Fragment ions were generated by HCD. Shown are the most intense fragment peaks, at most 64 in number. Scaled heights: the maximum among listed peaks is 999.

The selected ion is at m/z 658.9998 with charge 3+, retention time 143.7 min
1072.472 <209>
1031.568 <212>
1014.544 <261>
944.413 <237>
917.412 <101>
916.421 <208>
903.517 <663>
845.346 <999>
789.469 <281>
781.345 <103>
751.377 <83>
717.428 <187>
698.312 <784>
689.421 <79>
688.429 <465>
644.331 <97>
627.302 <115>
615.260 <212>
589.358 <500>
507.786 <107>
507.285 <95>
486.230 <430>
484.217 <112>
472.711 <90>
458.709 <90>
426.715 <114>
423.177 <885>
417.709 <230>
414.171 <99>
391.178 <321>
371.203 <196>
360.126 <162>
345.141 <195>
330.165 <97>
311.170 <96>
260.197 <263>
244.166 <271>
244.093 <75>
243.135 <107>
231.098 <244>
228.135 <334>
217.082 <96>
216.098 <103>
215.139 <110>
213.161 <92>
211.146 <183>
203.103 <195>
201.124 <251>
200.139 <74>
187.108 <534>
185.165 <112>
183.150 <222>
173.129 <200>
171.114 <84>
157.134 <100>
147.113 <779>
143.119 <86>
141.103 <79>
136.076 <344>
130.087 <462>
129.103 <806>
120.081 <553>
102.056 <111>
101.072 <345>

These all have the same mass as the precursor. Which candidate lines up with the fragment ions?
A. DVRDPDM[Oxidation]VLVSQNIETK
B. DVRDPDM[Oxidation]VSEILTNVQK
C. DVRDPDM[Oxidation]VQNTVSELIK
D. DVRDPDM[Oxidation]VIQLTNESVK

C; DVRDPDM[Oxidation]VQNTVSELIK.

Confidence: high
Peak annotations:
  101.072 imm Q
  102.056 imm E
  129.103 y1-H2O
  130.087 y1-NH3
  147.113 y1
  173.129 internal-TV-CO
  187.108 a2
  200.139 internal-VQ-CO
  201.124 internal-TV
  215.139 internal-EL-CO
  216.098 internal-NT
  217.082 internal-SE
  228.135 internal-VQ
  243.135 internal-EL
  260.197 y2
  330.165 internal-SEL
  371.203 b3
  414.171 b7-H2O²⁺
  423.177 b7²⁺
  472.711 b8²⁺
  484.217 internal-RDPD
  486.230 b4
  507.285 y9-H2O²⁺
  507.786 y9-H2O²⁺ iso1
  589.358 y5
  688.429 y6
  698.312 b6
  781.345 b7-CH4SO
  789.469 y7
  845.346 b7
  903.517 y8
  916.421 a8
  944.413 b8
  1014.544 y9-NH3
  1031.568 y9
  1072.472 b9